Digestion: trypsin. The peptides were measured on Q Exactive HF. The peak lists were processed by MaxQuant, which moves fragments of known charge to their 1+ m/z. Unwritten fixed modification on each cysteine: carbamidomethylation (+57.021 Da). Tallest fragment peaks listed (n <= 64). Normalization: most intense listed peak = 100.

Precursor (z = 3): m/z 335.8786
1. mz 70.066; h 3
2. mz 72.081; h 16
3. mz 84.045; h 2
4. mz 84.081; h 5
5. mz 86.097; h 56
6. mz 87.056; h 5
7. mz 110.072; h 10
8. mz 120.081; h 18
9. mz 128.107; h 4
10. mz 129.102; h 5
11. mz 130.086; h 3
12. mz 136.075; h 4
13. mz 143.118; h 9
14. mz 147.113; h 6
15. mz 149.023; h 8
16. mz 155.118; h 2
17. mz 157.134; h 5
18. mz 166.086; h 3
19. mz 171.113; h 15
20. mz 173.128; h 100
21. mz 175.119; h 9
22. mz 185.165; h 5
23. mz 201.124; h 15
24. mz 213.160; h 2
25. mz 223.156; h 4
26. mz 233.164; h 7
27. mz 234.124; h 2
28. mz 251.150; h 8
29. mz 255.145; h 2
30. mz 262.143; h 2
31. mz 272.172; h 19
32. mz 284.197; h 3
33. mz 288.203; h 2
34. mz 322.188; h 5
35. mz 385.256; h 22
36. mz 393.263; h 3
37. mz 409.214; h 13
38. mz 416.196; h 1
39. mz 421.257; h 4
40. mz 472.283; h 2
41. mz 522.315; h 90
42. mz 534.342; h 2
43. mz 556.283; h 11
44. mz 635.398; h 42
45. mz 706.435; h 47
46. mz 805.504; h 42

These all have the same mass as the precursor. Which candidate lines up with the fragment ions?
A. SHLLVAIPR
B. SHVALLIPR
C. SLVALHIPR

C fits best. Matches among the b and y ions: 3 for A, 3 for B and 8 for C.

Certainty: near certain
What each peak is: {"175.119": "y1", "272.172": "y2", "385.256": "y3", "522.315": "y4", "635.398": "y5", "706.435": "y6", "805.504": "y7", "201.124": "b2", "255.145": "y2-NH3", "173.128": "a2", "143.118": "int VA-CO", "171.113": "int VA", "185.165": "int LV-CO", "213.160": "int LV", "223.156": "int LH-CO", "251.150": "int LH", "284.197": "int LVA", "322.188": "int ALH", "421.257": "int VALH", "70.066": "imm. P", "72.081": "imm. V", "86.097": "imm. L/I", "110.072": "imm. H"}